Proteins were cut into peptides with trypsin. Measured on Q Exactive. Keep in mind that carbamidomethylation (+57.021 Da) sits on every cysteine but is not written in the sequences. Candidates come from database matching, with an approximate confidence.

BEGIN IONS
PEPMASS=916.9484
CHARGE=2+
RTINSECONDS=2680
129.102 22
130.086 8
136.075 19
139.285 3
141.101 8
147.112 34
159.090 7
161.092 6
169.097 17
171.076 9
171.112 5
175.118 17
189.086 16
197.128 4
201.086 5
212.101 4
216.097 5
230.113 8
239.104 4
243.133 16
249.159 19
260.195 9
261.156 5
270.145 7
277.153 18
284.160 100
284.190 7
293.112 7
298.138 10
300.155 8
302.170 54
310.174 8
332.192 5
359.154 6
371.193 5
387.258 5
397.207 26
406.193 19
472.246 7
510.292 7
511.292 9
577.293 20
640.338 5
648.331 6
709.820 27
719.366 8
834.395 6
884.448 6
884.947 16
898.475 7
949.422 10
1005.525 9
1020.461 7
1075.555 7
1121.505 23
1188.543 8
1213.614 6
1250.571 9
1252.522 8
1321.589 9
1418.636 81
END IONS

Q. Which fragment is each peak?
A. 147.112 y1 +K, 332.192 y3 +NA, 577.293 y6 +SSA, 648.331 y7 +A, 719.366 y8 +A, 834.395 y9 +D, 949.422 y10 +D, 1020.461 y11 +A, 1121.505 y12 +T, 1321.589 y14 +AE, 1418.636 y15 +P, 709.820 y15++, 189.086 b2 +TS, 302.170 b3 +L, 129.102 y1-H2O, 130.086 y1-NH3, 472.246 y5-H2O, 171.076 b2-H2O, 284.160 b3-H2O, 161.092 a2, 141.101 PA-CO internal, 169.097 PA internal, 201.086 AE internal, 212.101 AAS-H2O internal, 230.113 AAS internal, 298.138 PAE internal

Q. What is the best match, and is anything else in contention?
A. TSLLPAETADDAASSANAK (near certain, 99%)

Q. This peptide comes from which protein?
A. Anaphase-promoting complex subunit 4 WD40 domain-containing protein (PANT1444_LOCUS11316, A0A7S0EQ37), residues 149 to 167.

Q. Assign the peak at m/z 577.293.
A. The identity of the m/z 577.293 peak is y6: the last 6 residues (SSANAK), charge 1+.